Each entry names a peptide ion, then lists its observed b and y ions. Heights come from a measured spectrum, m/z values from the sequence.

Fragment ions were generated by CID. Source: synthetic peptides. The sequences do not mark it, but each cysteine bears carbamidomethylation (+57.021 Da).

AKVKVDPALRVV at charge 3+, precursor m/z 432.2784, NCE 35
187.132 1 y3^2+
200.139 8 b2
243.674 1 y4^2+
263.689 1 b5^2+
299.208 4 b3
321.203 100 b6^2+
327.719 58 y6^2+
369.729 4 b7^2+
373.256 6 y3
385.232 2 y7^2+
405.248 19 b8^2+
461.790 2 b9^2+
486.340 27 y4
498.814 6 y9^2+
526.371 5 b5
539.840 3 b10^2+
548.348 41 y10^2+
557.377 9 y5
589.374 6 b11^2+
612.395 3 y11^2+
641.398 17 b6
654.430 69 y6
769.457 2 y7
868.525 3 y8

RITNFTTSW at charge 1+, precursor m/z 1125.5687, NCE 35
371.240 12 b3
485.283 21 b4
494.225 3 y4
632.352 17 b5
641.293 2 y5
733.399 12 b6
755.336 11 y6
834.447 29 b7
856.384 5 y7
921.479 100 b8
969.468 3 y8

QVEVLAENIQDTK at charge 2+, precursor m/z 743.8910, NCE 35
228.134 3 b2
248.160 9 y2
357.177 6 b3
363.187 21 y3
456.245 13 b4
491.246 25 y4
516.272 1 y9^2+
565.806 5 y10^2+
569.329 22 b5
604.330 10 y5
630.328 3 y11^2+
640.366 16 b6
718.373 39 y6
769.409 11 b7
847.416 55 y7
883.452 6 b8
918.453 100 y8
996.536 18 b9
1031.537 59 y9
1124.595 21 b10
1130.605 20 y10
1239.622 9 b11
1259.648 25 y11
1340.669 8 b12